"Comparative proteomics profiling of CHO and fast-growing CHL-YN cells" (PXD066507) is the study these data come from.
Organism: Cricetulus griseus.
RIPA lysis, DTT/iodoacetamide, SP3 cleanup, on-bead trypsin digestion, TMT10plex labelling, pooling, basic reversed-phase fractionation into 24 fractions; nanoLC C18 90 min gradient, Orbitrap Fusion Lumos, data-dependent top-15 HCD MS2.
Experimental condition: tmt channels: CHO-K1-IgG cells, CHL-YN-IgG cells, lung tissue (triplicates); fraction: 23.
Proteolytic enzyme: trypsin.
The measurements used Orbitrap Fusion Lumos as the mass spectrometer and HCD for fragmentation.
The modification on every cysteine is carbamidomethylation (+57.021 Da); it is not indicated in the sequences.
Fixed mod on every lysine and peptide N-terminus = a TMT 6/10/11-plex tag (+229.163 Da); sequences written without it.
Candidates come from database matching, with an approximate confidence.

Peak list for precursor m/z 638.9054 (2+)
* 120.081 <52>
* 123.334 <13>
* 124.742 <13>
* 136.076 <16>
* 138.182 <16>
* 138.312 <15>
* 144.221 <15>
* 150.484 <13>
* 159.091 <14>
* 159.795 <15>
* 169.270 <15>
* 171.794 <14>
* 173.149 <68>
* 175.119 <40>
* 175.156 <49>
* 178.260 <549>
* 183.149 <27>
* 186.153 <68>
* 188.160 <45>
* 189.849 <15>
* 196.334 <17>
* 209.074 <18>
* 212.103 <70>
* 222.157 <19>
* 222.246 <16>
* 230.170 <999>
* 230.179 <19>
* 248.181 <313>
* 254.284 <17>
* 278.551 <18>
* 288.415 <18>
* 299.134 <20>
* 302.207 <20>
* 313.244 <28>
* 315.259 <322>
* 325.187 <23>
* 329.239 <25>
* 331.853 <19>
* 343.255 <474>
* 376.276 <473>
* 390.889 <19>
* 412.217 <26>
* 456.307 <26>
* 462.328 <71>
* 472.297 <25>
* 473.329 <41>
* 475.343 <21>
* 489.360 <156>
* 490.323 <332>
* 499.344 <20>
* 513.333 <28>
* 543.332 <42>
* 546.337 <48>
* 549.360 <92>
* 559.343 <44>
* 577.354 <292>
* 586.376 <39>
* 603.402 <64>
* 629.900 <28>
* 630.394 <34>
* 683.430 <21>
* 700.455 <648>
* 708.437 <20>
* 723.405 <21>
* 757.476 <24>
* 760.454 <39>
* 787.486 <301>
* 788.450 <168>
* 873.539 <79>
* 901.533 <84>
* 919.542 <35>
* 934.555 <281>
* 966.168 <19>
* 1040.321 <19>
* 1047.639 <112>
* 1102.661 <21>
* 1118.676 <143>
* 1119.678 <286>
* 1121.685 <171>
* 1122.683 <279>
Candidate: LFSPNIK (confidence 99%)
Mods: only the fixed ones | Chemical formula: C55[13C]8H103N11[15N]2O14 | Theoretical neutral mass: 1275.7957 Da | Intensity explained: 64% | Cleavages seen: 6 of 6 | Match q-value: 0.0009
Assignments:
120.081  imm. F
212.103  internal PN
230.170  intact tag
299.134  internal SPN
315.259  a1
325.187  internal PNI
343.255  b1
376.276  y1
412.217  internal SPNI
462.328  a2
489.360  y2
490.323  b2
549.360  a3
559.343  b3-H2O
577.354  b3
586.376  y3-NH3
603.402  y3
629.900  precursor-H2O++
630.394  precursor-NH3++
683.430  y4-NH3
700.455  y4
760.454  a5
787.486  y5
788.450  b5
873.539  a6
901.533  b6
934.555  y6